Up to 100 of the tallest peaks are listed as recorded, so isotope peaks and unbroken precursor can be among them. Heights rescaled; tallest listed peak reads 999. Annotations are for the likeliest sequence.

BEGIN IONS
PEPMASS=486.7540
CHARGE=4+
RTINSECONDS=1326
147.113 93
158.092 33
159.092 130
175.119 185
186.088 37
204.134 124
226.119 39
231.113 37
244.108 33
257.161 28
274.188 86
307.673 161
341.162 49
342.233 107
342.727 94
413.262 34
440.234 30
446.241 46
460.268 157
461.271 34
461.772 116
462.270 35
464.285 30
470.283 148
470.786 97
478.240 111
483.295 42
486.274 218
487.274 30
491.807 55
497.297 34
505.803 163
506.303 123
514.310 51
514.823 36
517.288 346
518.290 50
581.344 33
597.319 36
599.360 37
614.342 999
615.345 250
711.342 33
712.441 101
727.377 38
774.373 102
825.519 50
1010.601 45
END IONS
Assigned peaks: y5 (614.34), y4 (517.29), y5 M+1 (615.35), y1 (175.12), b9^2+ (505.80), y5^2+ (307.67), y3 (460.27), b8^2+ (470.28), immonium W (159.09), b9^2+ M+1 (506.30), b8-NH3^2+ (461.77), y6 (774.37), b6 (712.44), b8^2+ M+1 (470.79), y2 (274.19), y4 M+1 (518.29), b7 (825.52), int. PGW (341.16), b9 (1010.60), b2-NH3 (226.12), int. NA (186.09), y5-NH3 (597.32), b8-NH3^2+ M+1 (462.27), y3 M+1 (461.27), b9-NH3^2+ (497.30), b7^2+ (413.26), b5-H2O (581.34), int. GW (244.11), y1-NH3 (158.09), y2-NH3 (257.16)
Candidate: (cam)-KGDKILLNAC(cam)C(cam)PGWVR (tentative) / K(cam)GDKILLNAC(cam)C(cam)PGWVR (speculative)
The doubt is over which residue is modified.
Neutral mass: 1942.987 Da

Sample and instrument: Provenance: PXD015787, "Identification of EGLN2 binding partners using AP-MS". Organism: Homo sapiens. Digestion protease: trypsin. Fragmentation: HCD; instrument: Q Exactive.